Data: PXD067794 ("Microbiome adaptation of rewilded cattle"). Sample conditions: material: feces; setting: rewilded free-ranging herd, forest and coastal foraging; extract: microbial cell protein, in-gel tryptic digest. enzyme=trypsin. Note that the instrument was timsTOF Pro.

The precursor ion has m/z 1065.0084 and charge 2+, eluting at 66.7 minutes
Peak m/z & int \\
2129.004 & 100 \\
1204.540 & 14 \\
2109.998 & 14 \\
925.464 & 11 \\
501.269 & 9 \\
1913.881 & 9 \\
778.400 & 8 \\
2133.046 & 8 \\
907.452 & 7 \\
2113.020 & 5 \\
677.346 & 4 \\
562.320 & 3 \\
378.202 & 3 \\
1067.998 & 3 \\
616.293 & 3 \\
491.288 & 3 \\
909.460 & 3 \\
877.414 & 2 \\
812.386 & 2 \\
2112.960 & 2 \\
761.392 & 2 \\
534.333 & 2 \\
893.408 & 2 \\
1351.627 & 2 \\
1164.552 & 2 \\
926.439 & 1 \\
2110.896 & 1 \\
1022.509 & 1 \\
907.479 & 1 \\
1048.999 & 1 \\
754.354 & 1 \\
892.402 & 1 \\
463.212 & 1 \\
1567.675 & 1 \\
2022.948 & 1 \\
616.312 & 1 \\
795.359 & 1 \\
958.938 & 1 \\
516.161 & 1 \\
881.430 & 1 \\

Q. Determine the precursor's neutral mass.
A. The m/z less the proton mass (1.00728), all multiplied by 2, is 2128.002 Da.

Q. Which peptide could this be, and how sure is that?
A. TLYLADTFPTNFEDPEGAK
Match probability: 99%

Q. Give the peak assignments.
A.
* 378.202 = b3+
* 491.288 = b4+
* 501.269 = y5+
* 562.320 = b5+
* 616.293 = y6+
* 677.346 = b6+
* 778.400 = b7+
* 892.402 = y8+
* 907.452 = b8-H2O+
* 925.464 = b8+
* 1022.509 = b9+
* 1204.540 = y11+
* 1351.627 = y12+
* 1567.675 = y14+
* 2129.004 = parent+

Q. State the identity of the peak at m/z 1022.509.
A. The signal at m/z 1022.509 corresponds to b9+, namely the first 9 residues (TLYLADTFP), charge 1+.

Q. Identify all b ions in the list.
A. b3, b4, b5, b6, b7, b8 and b9.